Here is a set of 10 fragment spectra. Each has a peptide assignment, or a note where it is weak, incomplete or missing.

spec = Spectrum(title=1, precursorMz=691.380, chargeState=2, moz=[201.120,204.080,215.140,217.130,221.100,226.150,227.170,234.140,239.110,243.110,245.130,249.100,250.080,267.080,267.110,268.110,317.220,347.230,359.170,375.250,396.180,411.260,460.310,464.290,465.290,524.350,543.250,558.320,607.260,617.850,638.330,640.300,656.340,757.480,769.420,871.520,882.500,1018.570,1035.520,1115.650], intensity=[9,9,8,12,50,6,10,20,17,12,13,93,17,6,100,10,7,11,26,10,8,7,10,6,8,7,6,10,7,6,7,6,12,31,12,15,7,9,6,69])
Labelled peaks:
y3 +LSK	347.230
y4 +L	460.310
y7 +PSI	757.480
y8 +N	871.520
y10 +PF	1115.650
y10 2+	558.320
b2 +EH	267.110
b9	1035.520
y11-H2O 2+	617.850
b2-H2O	249.100
b5-H2O	607.260
b7-H2O 2+	396.180
a2	239.110
int PFN	359.170
int PSIL	411.260
int PFNPS	543.250
int PFNPSI	656.340
Shortlist: {"EHPFNPSILLSK": 0.75}
Precursor neutral mass: 1380.745 Da

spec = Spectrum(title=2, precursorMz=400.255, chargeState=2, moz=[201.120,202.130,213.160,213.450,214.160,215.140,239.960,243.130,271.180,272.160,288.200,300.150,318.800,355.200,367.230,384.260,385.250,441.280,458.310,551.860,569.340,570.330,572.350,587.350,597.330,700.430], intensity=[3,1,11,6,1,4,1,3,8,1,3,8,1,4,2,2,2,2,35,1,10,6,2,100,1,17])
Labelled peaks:
y2 +IR	288.200
y4 +GL	458.310
y5 +E	587.350
y6 +I	700.430
b2 +VI	213.160
y2-NH3	271.180
y3-NH3	384.260
y4-NH3	441.280
y5-H2O	569.340
y5-NH3	570.330
Shortlist: {"VIEGLIR": 0.99}
From protein: 2,4-dienoyl-CoA reductase [(3E)-enoyl-CoA-producing], mitochondrial (Decr1, Q64591)
Position in protein: 324-330
Precursor neutral mass: 798.495 Da

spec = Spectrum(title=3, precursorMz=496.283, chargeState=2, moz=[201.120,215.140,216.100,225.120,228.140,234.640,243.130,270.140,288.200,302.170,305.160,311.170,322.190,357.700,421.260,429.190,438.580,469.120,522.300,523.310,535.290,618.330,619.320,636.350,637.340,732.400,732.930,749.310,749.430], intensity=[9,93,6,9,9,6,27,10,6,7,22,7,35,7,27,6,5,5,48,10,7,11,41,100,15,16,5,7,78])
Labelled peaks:
y2 +FR	322.190
y3 +V	421.260
y4 +T	522.300
y5 +N	636.350
y6 +L	749.430
b2 +EL	243.130
y2-NH3	305.160
y5-H2O	618.330
y5-NH3	619.320
y6-NH3	732.400
b2-H2O	225.120
a2	215.140
int NT	216.100
Shortlist: {"ELLNTVFR": 0.99}
From protein: Myb-binding protein 1A (Mybbp1a, O35821)
Position in protein: 1086-1093
Precursor neutral mass: 990.551 Da

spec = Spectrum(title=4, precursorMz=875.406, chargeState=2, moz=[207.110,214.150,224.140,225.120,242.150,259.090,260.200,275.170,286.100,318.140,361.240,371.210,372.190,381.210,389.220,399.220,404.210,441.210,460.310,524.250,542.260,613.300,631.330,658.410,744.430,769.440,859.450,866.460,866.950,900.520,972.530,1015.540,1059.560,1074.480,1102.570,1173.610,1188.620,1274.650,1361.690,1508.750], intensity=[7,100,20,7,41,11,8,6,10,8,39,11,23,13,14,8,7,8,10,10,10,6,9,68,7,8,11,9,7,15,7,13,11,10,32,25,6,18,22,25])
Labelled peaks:
y3 +GAK	275.170
y4 +E	404.210
y6 +NI	631.330
y7 +I	744.430
y8 +D	859.450
y9 +L	972.530
y10 +S	1059.560
y11 +E	1188.620
b3-H2O	286.100
Shortlist: {"SSEEEESLDINIEGAK": 0.90}
Precursor neutral mass: 1748.797 Da

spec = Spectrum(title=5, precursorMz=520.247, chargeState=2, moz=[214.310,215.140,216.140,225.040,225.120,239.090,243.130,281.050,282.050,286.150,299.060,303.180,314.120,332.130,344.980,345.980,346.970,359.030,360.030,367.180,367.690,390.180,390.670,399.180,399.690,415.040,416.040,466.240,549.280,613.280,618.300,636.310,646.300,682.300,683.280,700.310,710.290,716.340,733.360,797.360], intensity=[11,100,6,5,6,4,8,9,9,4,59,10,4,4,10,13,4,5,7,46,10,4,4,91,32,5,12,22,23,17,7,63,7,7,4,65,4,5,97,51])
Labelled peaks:
y2 +QR	303.180
y3 +Y	466.240
y4 +M(ox)	613.280
y5 +S	700.310
y6 +P	797.360
y6 2+	399.180
b2 +EL	243.130
y2-NH3	286.150
y4-CH4SO	549.280
y5-CH4SO	636.310
y5-H2O	682.300
y5-NH3	683.280
y6-CH4SO	733.360
y6-H2O 2+	390.180
y6-NH3 2+	390.670
b2-H2O	225.120
a2	215.140
int PSM(ox)	332.130
Shortlist: {"ELPSM(ox)YQR": 0.99}
From protein: Prohibitin-2 (Phb2, Q5XIH7)
Position in protein: 116-123
Precursor neutral mass: 1038.479 Da

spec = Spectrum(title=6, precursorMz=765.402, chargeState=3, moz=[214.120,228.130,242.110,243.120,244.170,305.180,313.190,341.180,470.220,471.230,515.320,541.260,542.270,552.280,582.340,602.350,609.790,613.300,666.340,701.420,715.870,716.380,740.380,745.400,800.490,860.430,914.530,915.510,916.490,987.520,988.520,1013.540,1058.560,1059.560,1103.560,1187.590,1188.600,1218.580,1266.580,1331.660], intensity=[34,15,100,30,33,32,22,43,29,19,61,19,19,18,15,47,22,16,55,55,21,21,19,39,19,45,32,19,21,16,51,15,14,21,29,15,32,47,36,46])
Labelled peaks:
y3 +TGK	305.180
y5 +PL	515.320
y6 +S	602.350
y7 +V	701.420
y8 +V	800.490
y9 +N	914.530
b2 +VN	214.120
b6	740.380
b11	1266.580
int NVV	313.190
Shortlist: {"VNFEIHPEGENINVVSPLTGK as its M+1 isotope": 0.90}
Precursor neutral mass: 2293.184 Da (M+1 peak)

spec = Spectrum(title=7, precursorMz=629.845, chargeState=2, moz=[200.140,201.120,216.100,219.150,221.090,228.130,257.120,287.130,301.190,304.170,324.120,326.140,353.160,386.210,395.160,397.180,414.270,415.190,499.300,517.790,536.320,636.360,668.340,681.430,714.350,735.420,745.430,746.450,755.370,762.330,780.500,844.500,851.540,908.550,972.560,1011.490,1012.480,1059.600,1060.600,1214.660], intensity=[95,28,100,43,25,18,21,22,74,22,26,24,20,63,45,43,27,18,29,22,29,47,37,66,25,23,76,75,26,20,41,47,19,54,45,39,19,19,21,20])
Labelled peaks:
y3 +GPK	301.190
y4 +I	414.270
y7 +AM(ox)L	745.430
y8 +V	844.500
y10 +GA	972.560
b3 +TGG	216.100
b4 +A	287.130
b6 +GA	415.190
y7-CH4SO	681.430
y8-CH4SO	780.500
y9-CH4SO	851.540
b5-H2O	326.140
b6-H2O	397.180
b9-CH4SO	668.340
Shortlist: {"TGGAGAVAM(ox)LIGPK": 0.90}
From protein: Hydroxymethylglutaryl-CoA synthase, mitochondrial (Hmgcs2, P22791)
Position in protein: 208-221
Precursor neutral mass: 1257.675 Da

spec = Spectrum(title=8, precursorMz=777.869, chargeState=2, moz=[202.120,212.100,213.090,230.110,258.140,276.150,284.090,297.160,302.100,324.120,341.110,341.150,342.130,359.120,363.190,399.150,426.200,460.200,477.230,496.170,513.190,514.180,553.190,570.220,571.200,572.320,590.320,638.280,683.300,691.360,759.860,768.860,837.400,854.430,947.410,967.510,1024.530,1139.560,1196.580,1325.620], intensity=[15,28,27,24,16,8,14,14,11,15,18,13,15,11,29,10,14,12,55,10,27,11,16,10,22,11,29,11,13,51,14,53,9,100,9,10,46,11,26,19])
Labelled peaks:
y2 +EK	276.150
y3 +S	363.190
y4 +N	477.230
y5 +L	590.320
y6 +T	691.360
y7 +Y	854.430
y8 +I	967.510
y9 +G	1024.530
y10 +D	1139.560
y11 +G	1196.580
y12 +E	1325.620
b2 +QT	230.110
y2-H2O	258.140
y4-NH3	460.200
y7-NH3	837.400
b2-H2O	212.100
b2-NH3	213.090
b3-H2O	341.150
b3-NH3	342.130
b4-NH3	399.150
b5-H2O	513.190
b5-NH3	514.180
b6-H2O	570.220
b6-NH3	571.200
b7-H2O	683.300
b9-H2O	947.410
a2	202.120
p-H2O 2+	768.860
int EGD-H2O	284.090
int EGD	302.100
int EGDG	359.120
Shortlist: {"QTEGDGIYTLNSEK": 0.99}
From protein: Haptoglobin (Hp, P06866)
Position in protein: 59-72
Precursor neutral mass: 1553.723 Da

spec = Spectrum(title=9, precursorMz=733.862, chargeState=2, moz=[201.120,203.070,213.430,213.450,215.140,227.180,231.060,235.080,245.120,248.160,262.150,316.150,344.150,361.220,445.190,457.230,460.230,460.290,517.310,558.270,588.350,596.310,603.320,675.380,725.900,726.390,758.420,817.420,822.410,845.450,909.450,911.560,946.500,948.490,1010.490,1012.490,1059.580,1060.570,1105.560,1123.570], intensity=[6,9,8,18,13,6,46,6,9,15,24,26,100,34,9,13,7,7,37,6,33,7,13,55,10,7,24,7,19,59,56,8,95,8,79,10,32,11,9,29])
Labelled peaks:
y2 +SR	262.150
y3 +V	361.220
y4 +V	460.290
y5 +G	517.310
y6 +A	588.350
y7 +S	675.380
y8 +M(ox)	822.410
y9 +S	909.450
y10 +T	1010.490
y11 +L	1123.570
b2 +DD	231.060
b3 +I	344.150
b4 +L	457.230
b5 +T	558.270
y2-NH3	245.120
y8-CH4SO	758.420
y9-CH4SO	845.450
y10-CH4SO	946.500
y11-CH4SO	1059.580
y11-H2O	1105.560
a2	203.070
a3	316.150
int LT	215.140
Shortlist: {"DDILTSM(ox)SAGVVSR": 0.99}
Precursor neutral mass: 1465.709 Da

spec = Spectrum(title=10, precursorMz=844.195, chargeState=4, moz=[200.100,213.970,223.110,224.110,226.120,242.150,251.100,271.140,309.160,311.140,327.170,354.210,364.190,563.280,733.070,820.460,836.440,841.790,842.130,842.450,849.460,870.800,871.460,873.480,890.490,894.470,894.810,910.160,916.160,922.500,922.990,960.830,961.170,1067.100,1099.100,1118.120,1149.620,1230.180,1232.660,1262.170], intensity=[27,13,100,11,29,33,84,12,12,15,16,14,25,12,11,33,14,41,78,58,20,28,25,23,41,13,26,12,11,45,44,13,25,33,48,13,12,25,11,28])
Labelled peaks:
y16 2+	922.500
y19 2+ +PQK	1099.100
y19 3+	733.070
y20 2+ +T	1149.620
y23 2+ +PGA	1262.170
y23 3+	841.790
y24 3+ +S	870.800
y25 3+ +A	894.470
y27 3+ +AQ	960.830
b2 +SY	251.100
b3 +L	364.190
b5 +QA	563.280
y16-CH4SO 2+	890.490
y19-CH4SO 2+	1067.100
y23-CH4SO 2+	1230.180
a2	223.110
int PQ	226.120
int LQ	242.150
int AQA	271.140
y23 3+ iso1	842.130
y25 3+ iso1	894.810
y27 3+ iso1	961.170
Shortlist: {"SYLQAQASPGATPQKPLPQSVM(ox)YIATQRPAR as its M+2 isotope": 0.70, "SYLQAQASPGATPQKP(ox)LPQSVMYIATQRPAR as its M+2 isotope": 0.05, "SYLQAQASPGATPQKPLP(ox)QSVMYIATQRPAR as its M+2 isotope": 0.05, "SYLQAQASPGATPQKPLPQSVMYIATQRP(ox)AR as its M+2 isotope": 0.05}
From protein: Peroxisomal acyl-coenzyme A oxidase 2 (Acox2, P97562)
Position in protein: 454-484
Precursor neutral mass: 3372.751 Da (M+2 peak)

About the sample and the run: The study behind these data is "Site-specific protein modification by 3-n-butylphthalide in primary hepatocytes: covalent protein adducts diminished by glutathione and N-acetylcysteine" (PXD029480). Organism: Rattus norvegicus. The study compares the hepatotoxicity of 3-n-butylphthalide and its major metabolites in primary human and rat hepatocytes, and maps covalent protein adducts formed by the reactive metabolite 3-OH-NBP. It also tests whether glutathione or N-acetylcysteine reduces these adducts. The single deposited run appears to be a control sample from rat hepatocytes. The digest was prepared with trypsin. Measured on Q Exactive HF-X.